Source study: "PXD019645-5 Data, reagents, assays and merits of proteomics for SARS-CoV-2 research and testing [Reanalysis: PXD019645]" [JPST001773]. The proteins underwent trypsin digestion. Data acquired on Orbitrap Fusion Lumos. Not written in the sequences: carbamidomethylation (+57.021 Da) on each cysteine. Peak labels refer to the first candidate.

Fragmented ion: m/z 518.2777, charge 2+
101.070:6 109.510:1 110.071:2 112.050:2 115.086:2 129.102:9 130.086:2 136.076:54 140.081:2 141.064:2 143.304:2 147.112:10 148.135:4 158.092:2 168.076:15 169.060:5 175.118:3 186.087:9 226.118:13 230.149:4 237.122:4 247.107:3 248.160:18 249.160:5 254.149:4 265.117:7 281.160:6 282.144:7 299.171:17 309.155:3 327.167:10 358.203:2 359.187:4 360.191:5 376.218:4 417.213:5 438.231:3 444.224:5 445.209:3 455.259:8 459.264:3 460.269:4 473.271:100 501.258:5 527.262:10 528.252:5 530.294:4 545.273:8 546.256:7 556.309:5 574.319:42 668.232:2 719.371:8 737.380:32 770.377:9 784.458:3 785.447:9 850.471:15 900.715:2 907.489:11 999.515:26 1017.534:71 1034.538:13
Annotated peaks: 147.11 (y1), 248.16 (y2), 376.22 (y3), 473.27 (y4), 574.32 (y5), 737.38 (y6), 850.47 (y7), 907.49 (y8), 186.09 (b2), 299.17 (b3), 129.10 (y1-H2O), 130.09 (y1-NH3), 230.15 (y2-H2O), 358.20 (y3-H2O), 455.26 (y4-H2O), 556.31 (y5-H2O), 719.37 (y6-H2O), 360.19 (y6-H2O²⁺), 168.08 (b2-H2O), 169.06 (b2-NH3), 281.16 (b3-H2O), 282.14 (b3-NH3), 444.22 (b4-H2O), 445.21 (b4-NH3), 545.27 (b5-H2O), 546.26 (b5-NH3), 770.38 (b7-H2O), 101.07 (a1), 158.09 (a2), 226.12 (internal PQ), 237.12 (internal YT-CO), 247.11 (internal YT-H2O), 265.12 (internal YT), 309.16 (internal TPQ-H2O), 327.17 (internal TPQ), 136.08 (immonium Y)
Match: QGLYTPQTK (prob. 99%)
Precursor mass error: +1.1 ppm | Matched intensity: 70% | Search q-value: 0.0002